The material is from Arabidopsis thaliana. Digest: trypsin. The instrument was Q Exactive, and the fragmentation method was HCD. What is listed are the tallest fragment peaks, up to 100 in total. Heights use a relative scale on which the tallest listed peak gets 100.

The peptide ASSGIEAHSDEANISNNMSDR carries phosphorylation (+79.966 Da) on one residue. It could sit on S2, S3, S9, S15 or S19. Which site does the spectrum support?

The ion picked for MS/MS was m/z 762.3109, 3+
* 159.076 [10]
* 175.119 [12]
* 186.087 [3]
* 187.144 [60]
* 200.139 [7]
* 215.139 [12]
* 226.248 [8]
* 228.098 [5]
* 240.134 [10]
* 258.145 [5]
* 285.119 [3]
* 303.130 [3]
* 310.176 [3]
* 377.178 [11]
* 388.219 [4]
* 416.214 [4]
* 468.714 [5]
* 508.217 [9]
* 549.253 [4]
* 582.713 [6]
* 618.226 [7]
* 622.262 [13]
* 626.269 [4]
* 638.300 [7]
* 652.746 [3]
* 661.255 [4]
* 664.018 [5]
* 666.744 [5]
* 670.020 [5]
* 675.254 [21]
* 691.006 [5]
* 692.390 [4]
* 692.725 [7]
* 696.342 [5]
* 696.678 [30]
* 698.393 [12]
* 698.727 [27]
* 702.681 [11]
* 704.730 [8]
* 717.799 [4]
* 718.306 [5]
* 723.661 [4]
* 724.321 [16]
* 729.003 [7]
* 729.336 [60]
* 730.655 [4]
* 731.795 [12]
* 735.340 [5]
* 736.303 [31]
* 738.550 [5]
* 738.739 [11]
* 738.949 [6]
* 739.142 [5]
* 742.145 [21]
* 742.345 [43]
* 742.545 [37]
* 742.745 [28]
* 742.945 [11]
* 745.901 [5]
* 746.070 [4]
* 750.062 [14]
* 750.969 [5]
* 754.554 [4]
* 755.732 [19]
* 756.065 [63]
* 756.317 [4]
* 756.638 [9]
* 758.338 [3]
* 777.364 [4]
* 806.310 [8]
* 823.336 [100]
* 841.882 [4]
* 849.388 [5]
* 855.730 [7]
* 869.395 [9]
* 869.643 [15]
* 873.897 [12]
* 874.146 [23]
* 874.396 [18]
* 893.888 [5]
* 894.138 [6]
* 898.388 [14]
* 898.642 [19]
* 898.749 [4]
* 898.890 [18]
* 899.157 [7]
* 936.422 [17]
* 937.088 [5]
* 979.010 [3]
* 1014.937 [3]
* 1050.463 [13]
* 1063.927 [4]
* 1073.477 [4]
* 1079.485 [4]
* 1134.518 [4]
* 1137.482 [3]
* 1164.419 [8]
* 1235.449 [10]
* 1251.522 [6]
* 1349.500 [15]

The ion evidence from b4 at 303.130 and b5 at 416.214 matches a modified S9 and not a modification on S3. Putting the modification on S9 matches b13²⁺ at 675.254, y8 at 936.422 and b13 at 1349.500; putting it on S15 does not. What is seen for b2 at 159.076, b5 at 416.214 and y19²⁺ at 1063.927 fits S9 and does not fit S2. With the modification at S9, the peptide reads ASSGIEAHS(ph)DEANISNNMSDR.

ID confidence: 0.98
Identified fragments: [(159.08, "b2"), (175.12, "y1"), (228.10, "b3-H2O"), (240.13, "int SGI-H2O"), (258.15, "int SGI"), (285.12, "b4-H2O"), (303.13, "b4"), (377.18, "y3"), (388.22, "a5"), (416.21, "b5"), (468.71, "y8²⁺"), (508.22, "y4"), (582.71, "b11²⁺"), (618.23, "b12²⁺"), (622.26, "y5"), (626.27, "b13-H3PO4²⁺"), (666.74, "b13-NH3²⁺"), (675.25, "b13²⁺"), (717.80, "y13-H3PO4²⁺"), (718.31, "y13-H3PO4²⁺ isotope"), (731.80, "b14²⁺"), (735.34, "b8-H2O"), (736.30, "y6"), (756.64, "parent-NH3³⁺"), (806.31, "y7-NH3"), (823.34, "y7"), (936.42, "y8"), (1014.94, "y19-H3PO4²⁺"), (1050.46, "y9"), (1063.93, "y19²⁺"), (1137.48, "b12-H3PO4"), (1164.42, "b11"), (1235.45, "b12"), (1251.52, "b13-H3PO4"), (1349.50, "b13")]